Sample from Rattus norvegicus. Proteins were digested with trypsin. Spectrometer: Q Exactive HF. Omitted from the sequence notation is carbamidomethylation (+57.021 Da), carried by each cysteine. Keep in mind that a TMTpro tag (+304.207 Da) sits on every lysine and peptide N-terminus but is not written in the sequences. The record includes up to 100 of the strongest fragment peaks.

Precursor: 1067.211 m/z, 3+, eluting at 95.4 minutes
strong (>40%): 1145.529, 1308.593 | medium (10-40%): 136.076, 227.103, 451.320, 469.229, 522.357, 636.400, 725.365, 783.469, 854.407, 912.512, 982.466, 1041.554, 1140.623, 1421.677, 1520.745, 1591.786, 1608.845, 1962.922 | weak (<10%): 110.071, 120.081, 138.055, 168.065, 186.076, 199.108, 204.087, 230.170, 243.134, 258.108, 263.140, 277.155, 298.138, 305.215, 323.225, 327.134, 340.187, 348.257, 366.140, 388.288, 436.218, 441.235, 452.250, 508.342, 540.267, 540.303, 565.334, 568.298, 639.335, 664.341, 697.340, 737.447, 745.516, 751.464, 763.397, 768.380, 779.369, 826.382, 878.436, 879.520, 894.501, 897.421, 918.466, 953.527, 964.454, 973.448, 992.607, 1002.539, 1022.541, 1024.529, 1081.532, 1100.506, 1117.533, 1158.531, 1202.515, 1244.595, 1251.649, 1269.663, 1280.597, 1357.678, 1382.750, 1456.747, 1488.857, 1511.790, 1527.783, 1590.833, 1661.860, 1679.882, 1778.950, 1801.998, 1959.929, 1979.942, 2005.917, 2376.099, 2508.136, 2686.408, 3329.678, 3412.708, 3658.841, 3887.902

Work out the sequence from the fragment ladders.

The neutral mass calculated from the precursor m/z 1067.211 and charge 3+ is 3198.611 Da.

y series, read from the C-terminus, starting from water plus a proton (19.018):
y1 451.320: +432.302 = K(+304.21)
y2 522.357: +71.037 = A
y3 636.400: +114.043 = N
y4 783.469: +147.069 = F
y5 912.512: +129.043 = E
y6 1041.554: +129.042 = E
y7 1140.623: +99.069 = V
y8 1269.663: +129.040 = E
y9 1382.750: +113.087 = L/I
y10 1511.790: +129.040 = E
y11 1608.845: +97.055 = P
y12 1679.882: +71.037 = A
y13 1778.950: +99.068 = V
Taking the last y ion from MH+ leaves 1420.67 = an unresolved gap

b ions in order from the N-terminus, measured from a proton (1.007):
b1 452.250: +451.243 = M(+15.99) with the terminal +304.21
b2 565.334: +113.084 = L/I
b3 725.365: +160.031 = C(+57.02)
b4 854.407: +129.042 = E
b5 982.466: +128.059 = Q
b6 1145.529: +163.063 = Y
b7 1308.593: +163.064 = Y
b8 1421.677: +113.084 = L/I
b9 1520.745: +99.068 = V
b10 1591.786: +71.041 = A

It matches M(+15.99)LCEQYYLVAPELEVEEFNAK, which is 3198.611 Da by calculation. The ladders do not distinguish L from I.

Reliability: confident, 99%
Matched peaks: immonium F (120.08), immonium Y (136.08), int PE-CO (199.11), int PE (227.10), int EL (243.13), int EQ (258.11), int YL (277.16), int APE (298.14), cleaved tag (305.22), int YY (327.13), int PEL (340.19), y1 (451.32), b1 (452.25), int PELE (469.23), y2 (522.36), b2 (565.33), int PELEV (568.30), y3 (636.40), int PELEVE (697.34), b3 (725.37), y4 (783.47), b4 (854.41), y5-H2O (894.50), y5 (912.51), b5-CH4SO (918.47), b5-H2O (964.45), b5 (982.47), y6-NH3 (1024.53), y6 (1041.55), b6-CH4SO (1081.53), a6 (1117.53), y7 (1140.62), b6 (1145.53), b7-CH4SO (1244.60), y8-H2O (1251.65), y8 (1269.66), a7 (1280.60), b7 (1308.59), b8-CH4SO (1357.68), y9 (1382.75), b8 (1421.68), b9-CH4SO (1456.75), y10 (1511.79), b9 (1520.75), b10-CH4SO (1527.78), y11-H2O (1590.83), b10 (1591.79), y11 (1608.85), y12-H2O (1661.86), y12 (1679.88), y13 (1778.95)